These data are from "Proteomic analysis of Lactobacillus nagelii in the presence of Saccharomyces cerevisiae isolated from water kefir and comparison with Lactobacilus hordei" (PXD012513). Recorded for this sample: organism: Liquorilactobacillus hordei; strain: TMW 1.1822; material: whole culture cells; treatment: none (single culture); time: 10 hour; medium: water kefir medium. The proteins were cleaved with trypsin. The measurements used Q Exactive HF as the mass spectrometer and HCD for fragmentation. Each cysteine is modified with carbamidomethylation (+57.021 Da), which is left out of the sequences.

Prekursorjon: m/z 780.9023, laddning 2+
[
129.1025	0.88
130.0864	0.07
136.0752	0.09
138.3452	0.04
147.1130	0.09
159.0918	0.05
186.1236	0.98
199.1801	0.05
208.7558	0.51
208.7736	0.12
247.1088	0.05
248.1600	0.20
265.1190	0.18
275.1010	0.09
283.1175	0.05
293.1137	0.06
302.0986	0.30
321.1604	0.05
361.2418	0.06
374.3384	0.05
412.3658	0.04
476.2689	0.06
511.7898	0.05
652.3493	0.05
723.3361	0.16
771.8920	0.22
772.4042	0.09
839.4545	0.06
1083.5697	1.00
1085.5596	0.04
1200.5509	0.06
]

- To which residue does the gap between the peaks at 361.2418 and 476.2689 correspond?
  For a gap of 115.0271, the match is aspartate (D), with residue mass 115.0269.

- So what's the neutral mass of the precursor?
  The m/z less the proton mass (1.00728), all multiplied by 2, is 1559.790 Da.

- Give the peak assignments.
  147.1130 y(1) +K | 248.1600 y(2) +T | 361.2418 y(3) +I | 476.2689 y(4) +D | 839.4545 y(7) +SYI | 1083.5697 y(9) +PF | 293.1137 b(2) +EY | 1200.5509 b(10) | 129.1025 y(1)-H2O | 130.0864 y(1)-NH3 | 275.1010 b(2)-H2O | 265.1190 a(2) | 771.8920 p-H2O^2 | 723.3361 int. PFSYID | 136.0752 immonium Y

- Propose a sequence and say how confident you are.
  EYGKPFSYIDITK
Reliability: 0.99

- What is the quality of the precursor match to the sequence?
  That is an error of +1.8 ppm, since the calculated m/z is 780.9009.